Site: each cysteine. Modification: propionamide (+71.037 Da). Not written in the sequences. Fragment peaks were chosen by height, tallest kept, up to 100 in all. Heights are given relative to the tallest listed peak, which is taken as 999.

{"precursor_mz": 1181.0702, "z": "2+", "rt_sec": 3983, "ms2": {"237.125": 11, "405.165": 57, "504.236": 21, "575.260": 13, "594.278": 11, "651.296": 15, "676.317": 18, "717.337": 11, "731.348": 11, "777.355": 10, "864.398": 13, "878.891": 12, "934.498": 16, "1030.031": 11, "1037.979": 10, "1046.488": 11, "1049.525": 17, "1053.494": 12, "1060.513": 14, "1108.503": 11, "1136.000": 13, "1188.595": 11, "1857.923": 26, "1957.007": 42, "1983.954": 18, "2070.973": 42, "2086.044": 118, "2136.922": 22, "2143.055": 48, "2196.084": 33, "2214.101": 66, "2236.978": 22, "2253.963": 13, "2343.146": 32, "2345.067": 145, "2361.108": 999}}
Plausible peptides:
  TYLSEGPYYVKPVSTTAVEGAE	99%
Chemical formula: C107H161N23O37
Theoretical neutral mass: 2360.1424 Da
Bonds covered: 14 of 21
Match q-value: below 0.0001
Protein match: 26S proteasome non-ATPase regulatory subunit 5 (PSMD5, Q16401)
Organism: Homo sapiens
Stretches of unproven order: T1-L3, S4-E5, P7-V10, P12-V13
Matched peaks:
ion	m/z
y4	405.165
y5	504.236
y6	575.260
y7	676.317
y8	777.355
y9	864.398
y11	1060.513
y12	1188.595
y19	1983.954
b5	594.278
b6	651.296
b17	1857.923
b18	1957.007
b19	2086.044
b20	2143.055
b21	2214.101
b21-H2O	2196.084
a2	237.125

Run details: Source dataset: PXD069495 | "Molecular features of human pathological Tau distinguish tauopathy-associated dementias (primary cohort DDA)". The biological material was derived from Homo sapiens. Sample details: material: cerebral cortex; clinical group: chronic traumatic encephalopathy; extract: sarkosyl-insoluble fraction. Proteolysis: trypsin. Recorded on timsTOF Pro.